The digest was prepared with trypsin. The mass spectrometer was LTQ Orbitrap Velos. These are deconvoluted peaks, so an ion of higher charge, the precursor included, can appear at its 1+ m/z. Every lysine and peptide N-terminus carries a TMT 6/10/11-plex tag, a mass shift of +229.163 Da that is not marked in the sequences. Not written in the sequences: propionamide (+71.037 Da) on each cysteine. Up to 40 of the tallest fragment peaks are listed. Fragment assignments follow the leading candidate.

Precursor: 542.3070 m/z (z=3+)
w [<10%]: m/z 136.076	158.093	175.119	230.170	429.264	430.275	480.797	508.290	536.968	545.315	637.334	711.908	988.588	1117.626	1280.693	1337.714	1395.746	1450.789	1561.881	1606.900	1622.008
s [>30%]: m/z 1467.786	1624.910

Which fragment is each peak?
175.119 is y1 +R | 508.290 is y4 +YGL | 637.334 is y5 +E | 430.275 is b4++ | 988.588 is b5 +E | 1117.626 is b6 +E | 1280.693 is b7 +Y | 1337.714 is b8 +G | 1450.789 is b9 +L | 158.093 is y1-NH3 | 1624.910 is p | 136.076 is imm Y | 230.170 is cleaved tag

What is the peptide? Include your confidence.
SKANEEYGLR, firm, 99%